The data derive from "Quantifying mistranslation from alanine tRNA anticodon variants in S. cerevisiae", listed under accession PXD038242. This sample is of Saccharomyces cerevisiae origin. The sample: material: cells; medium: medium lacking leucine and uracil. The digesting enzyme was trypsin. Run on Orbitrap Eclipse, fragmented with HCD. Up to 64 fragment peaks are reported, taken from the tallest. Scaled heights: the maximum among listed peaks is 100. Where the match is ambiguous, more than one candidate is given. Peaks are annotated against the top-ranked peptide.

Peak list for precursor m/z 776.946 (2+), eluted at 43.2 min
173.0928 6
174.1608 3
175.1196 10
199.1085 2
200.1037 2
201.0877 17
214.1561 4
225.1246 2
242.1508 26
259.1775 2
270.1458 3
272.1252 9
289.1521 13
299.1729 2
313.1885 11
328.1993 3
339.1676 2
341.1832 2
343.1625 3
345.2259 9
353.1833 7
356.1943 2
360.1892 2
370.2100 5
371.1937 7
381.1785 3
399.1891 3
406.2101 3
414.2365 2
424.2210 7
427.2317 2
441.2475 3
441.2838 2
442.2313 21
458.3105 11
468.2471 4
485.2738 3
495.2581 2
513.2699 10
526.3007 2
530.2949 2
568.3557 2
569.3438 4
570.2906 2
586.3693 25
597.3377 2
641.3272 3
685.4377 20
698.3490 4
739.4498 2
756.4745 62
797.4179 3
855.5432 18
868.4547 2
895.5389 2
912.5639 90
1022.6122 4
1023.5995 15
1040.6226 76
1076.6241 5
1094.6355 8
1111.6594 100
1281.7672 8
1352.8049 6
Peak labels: y1 (175.1196), y2 (345.2259), y3 (458.3105), y4 (586.3693), y5 (685.4377), y6 (756.4745), y7 (855.5432), y8 (912.5639), y9 (1040.6226), y10 (1111.6594), y11 (1281.7672), y12 (1352.8049), b2 (201.0877), b3 (272.1252), b4 (442.2313), b5 (513.2699), b6 (641.3272), b7 (698.3490), b8 (797.4179), b9 (868.4547), y2-17 (328.1993), y3-17 (441.2838), y4-18 (568.3557), y4-17 (569.3438), y6-17 (739.4498), y8-17 (895.5389), y9-17 (1023.5995), y10-17 (1094.6355), b4-18 (424.2210), b5-18 (495.2581), a2 (173.0928), a4 (414.2365), a5 (485.2738), int. AQ (200.1037), int. AK(+42.01)-28 (214.1561), int. AK(+42.01) (242.1508), int. AVQ (299.1729), int. AK(+42.01)A (313.1885), int. EAK(+42.01)-18 (353.1833), int. AQGV (356.1943), int. K(+42.01)AQ (370.2100), int. EAK(+42.01) (371.1937), int. K(+42.01)AQG (427.2317), int. AK(+42.01)AQ (441.2475)
Rank 1: AEAK(+42.01)AQGVAVQLK(+42.01)R, probability 90%
PTMs: acetylation on K4 and acetylation on K13
Elemental formula: C67H117N21O21
Calculated mass: 1551.8733 Da
Share of listed intensity explained: 91%
Bond coverage: 12 of 13
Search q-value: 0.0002
Observed mass: 1551.877 Da
Stretches of unproven order: A1-E2